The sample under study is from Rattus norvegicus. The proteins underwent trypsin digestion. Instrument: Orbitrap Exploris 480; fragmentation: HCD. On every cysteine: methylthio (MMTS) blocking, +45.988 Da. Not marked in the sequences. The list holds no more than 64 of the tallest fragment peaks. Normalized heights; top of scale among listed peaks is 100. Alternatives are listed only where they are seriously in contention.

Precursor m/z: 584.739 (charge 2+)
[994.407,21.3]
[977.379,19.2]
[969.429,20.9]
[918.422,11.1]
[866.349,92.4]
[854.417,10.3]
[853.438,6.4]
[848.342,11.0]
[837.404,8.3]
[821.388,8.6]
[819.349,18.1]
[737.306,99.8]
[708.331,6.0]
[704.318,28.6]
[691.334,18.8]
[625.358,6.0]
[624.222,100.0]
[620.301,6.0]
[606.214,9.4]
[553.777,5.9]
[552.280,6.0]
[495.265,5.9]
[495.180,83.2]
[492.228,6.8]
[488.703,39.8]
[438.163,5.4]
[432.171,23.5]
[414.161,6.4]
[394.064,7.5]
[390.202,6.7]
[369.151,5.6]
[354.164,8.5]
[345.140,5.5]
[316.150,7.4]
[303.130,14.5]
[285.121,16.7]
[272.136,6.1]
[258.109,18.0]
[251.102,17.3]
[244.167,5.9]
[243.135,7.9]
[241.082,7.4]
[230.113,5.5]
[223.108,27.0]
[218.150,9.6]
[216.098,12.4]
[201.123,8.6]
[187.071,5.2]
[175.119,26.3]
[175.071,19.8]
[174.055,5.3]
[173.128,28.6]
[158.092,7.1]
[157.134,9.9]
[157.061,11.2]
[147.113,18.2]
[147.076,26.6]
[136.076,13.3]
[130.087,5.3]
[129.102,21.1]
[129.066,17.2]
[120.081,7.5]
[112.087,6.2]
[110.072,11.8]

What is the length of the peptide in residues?
The peptide has 10 residues.

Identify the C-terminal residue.
Arginine [R].

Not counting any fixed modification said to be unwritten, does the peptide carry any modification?
No reportable modification.

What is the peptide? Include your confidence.
SSQELEGNCR
Probability: 99%

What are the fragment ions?
175.12	y1
438.16	y3
495.18	y4
624.22	y5
737.31	y6
866.35	y7
994.41	y8
175.07	b2
303.13	b3
432.17	b4
158.09	y1-NH3
606.21	y5-H2O
848.34	y7-H2O
977.38	y8-NH3
488.70	y8-H2O^2
157.06	b2-H2O
285.12	b3-H2O
414.16	b4-H2O
147.08	a2
187.07	internal EG
216.10	internal SQ
230.11	internal QE-CO
243.14	internal EL
258.11	internal QE
345.14	internal SQE
112.09	immonium R-NH3

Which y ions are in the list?
y1, y3, y4, y5, y6, y7 and y8.